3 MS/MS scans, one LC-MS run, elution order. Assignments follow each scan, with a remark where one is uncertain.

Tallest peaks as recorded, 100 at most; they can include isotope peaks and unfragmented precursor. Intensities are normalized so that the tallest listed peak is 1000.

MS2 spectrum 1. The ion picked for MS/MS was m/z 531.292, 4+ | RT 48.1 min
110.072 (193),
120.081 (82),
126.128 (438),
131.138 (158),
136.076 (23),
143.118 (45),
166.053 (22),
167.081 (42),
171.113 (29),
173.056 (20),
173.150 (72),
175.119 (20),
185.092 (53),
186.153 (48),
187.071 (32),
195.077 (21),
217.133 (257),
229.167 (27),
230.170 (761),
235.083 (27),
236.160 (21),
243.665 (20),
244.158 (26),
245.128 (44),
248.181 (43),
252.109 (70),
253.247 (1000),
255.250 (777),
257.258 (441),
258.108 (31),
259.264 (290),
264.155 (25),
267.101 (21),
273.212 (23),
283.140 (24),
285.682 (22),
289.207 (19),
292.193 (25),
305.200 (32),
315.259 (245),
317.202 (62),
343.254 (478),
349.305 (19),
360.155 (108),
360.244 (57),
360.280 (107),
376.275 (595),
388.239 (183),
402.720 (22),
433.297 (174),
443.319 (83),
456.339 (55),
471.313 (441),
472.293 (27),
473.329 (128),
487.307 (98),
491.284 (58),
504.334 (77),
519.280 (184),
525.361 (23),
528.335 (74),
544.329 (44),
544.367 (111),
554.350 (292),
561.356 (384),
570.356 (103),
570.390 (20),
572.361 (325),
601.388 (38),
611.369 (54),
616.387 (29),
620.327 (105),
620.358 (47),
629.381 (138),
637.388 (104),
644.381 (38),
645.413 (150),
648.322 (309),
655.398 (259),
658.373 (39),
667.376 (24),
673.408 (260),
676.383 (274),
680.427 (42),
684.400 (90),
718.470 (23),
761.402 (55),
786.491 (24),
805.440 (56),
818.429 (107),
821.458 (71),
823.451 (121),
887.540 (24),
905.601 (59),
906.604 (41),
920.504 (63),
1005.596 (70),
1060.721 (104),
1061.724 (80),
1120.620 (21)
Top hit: [TMT6plex]-SAMELGIADAIHNHGK[TMT6plex]
Conf.: confident, 99%
Elemental formula: C86[13C]8H154N24[15N]2O27S
Theoretical neutral mass: 2121.1407 Da
Precursor neutral mass: 2121.139 Da
Interpreted peaks:
376.275,y1+
433.297,y2+
570.356,y3+
285.682,y3++
684.400,y4+
821.458,y5+
317.202,b1+
388.239,b2+
519.280,b3+
648.322,b4+
761.402,b5+
818.429,b6+
667.376,y4-NH3+
402.720,y5-NH3++
289.207,a1+
360.244,a2+
491.284,a3+
620.327,a4+
110.072,immonium H
230.170,tag ion
126.128,tag reporter
131.138,tag reporter

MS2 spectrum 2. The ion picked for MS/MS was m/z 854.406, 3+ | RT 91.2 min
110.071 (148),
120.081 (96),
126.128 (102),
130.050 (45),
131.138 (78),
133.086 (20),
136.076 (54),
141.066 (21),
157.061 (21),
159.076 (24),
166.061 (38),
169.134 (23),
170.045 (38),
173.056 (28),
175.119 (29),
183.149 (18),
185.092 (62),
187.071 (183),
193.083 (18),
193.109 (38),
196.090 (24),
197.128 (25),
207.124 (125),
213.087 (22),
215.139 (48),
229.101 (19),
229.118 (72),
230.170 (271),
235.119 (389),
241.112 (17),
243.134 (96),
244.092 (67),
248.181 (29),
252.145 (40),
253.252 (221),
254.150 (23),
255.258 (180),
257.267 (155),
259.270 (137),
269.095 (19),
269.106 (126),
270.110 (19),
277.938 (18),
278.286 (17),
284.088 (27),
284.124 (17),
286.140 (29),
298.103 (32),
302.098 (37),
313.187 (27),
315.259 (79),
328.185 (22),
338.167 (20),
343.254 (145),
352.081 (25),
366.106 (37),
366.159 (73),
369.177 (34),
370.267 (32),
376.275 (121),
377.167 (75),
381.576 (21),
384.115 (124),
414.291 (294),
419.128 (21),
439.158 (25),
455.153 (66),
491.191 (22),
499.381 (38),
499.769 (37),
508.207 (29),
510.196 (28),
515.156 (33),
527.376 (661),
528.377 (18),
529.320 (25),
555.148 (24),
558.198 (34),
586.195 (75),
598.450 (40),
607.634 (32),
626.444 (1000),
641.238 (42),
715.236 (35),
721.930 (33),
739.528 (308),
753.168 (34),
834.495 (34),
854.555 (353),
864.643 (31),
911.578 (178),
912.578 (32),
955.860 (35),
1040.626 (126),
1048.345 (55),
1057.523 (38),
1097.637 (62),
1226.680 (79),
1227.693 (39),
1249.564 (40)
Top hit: [+229.1629]-IALVIDGEGELEMAC[+45.9877]PHMPSSS
Conf.: fairly confident, 90%
Precursor neutral mass: 2560.196 Da
Interpreted peaks:
193.083,y2+
377.167,y4+
508.207,y5+
343.254,b1+
414.291,b2+
527.376,b3+
626.444,b4+
739.528,b5+
911.578,b7+
1040.626,b8+
1097.637,b9+
1226.680,b10+
315.259,a1+
499.381,a3+
598.450,a4+
159.076,int GE-CO
173.056,int DG
185.092,int PS
187.071,int GE
207.124,int PH-CO
215.139,int EL-CO
229.101,int MP
229.118,int ID
235.119,int PH
241.112,int HM-CO
243.134,int EL
244.092,int GEG
269.106,int HM
284.088,int DGE-H2O
286.140,int IDG
302.098,int DGE
328.185,int VID
352.081,int MAC[+45.9877]
366.159,int PHM
384.115,int C[+45.9877]PH
455.153,int AC[+45.9877]PH
515.156,int C[+45.9877]PHM
110.071,immonium H
230.170,tag ion
126.128,tag reporter
131.138,tag reporter
270.110,int HM 13C
528.377,b3+ 13C
912.578,b7+ 13C
1227.693,b10+ 13C

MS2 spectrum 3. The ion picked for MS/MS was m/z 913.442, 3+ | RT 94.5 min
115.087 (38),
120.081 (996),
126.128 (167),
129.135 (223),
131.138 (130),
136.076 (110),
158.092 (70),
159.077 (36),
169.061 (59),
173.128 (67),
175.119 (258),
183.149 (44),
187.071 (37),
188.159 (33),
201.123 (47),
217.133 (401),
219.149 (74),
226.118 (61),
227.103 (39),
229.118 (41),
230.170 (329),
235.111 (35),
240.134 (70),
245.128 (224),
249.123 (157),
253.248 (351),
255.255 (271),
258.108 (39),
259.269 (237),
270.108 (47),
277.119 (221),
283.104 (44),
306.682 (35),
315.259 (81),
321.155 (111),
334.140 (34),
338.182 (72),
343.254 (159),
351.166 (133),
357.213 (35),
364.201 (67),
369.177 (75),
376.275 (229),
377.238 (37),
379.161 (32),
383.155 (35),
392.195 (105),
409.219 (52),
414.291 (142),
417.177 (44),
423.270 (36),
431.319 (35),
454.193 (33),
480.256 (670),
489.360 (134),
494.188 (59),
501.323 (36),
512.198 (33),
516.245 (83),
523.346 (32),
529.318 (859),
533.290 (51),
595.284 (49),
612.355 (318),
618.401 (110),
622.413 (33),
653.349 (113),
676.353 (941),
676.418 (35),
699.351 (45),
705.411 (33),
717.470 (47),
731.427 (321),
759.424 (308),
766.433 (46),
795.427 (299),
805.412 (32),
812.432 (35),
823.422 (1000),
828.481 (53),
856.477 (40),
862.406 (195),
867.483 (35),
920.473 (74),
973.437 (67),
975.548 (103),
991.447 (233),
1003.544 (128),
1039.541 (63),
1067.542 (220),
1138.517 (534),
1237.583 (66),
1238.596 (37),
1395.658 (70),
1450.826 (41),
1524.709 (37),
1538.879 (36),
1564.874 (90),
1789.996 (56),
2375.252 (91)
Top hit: [TMT6plex]-IADM[Oxidation]FPFFEGTVFEN[Ammonia-loss]GIDAAYR
Conf.: leaning, 70%
Precursor neutral mass: 2737.304 Da
Interpreted peaks:
175.119,y1+
338.182,y2+
409.219,y3+
480.256,y4+
595.284,y5+
862.406,y8+
991.447,y9+
1138.517,y10+
1237.583,y11+
1395.658,y13+
1524.709,y14+
343.254,b1+
414.291,b2+
529.318,b3+
676.353,b4+
823.422,b5+
920.473,b6+
1067.542,b7+
158.092,y1-NH3+
321.155,y2-NH3+
392.195,y3-NH3+
973.437,y9-H2O+
612.355,b4-CH4SO+
759.424,b5-CH4SO+
805.412,b5-H2O+
856.477,b6-CH4SO+
1003.544,b7-CH4SO+
315.259,a1+
501.323,a3+
795.427,a5+
1039.541,a7+
159.077,int GT
173.128,int TV-CO
187.071,int AD
201.123,int TV
217.133,int FP-CO
229.118,int ID
245.128,int FP
249.123,int FE-CO
258.108,int DAA
277.119,int FE
334.140,int FEG
383.155,int N[Ammonia-loss]GID
120.081,immonium F
136.076,immonium Y
230.170,tag ion
126.128,tag reporter
129.135,tag reporter
131.138,tag reporter
1238.596,y11+ 13C

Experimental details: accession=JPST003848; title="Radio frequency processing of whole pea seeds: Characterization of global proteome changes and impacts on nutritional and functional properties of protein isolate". The specimen is from Lathyrus oleraceus subsp. oleraceus. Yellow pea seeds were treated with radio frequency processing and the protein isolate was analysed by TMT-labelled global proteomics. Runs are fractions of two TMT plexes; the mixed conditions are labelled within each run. Sample conditions: material: seed protein isolate. The digesting enzyme was trypsin. The data come from Q Exactive.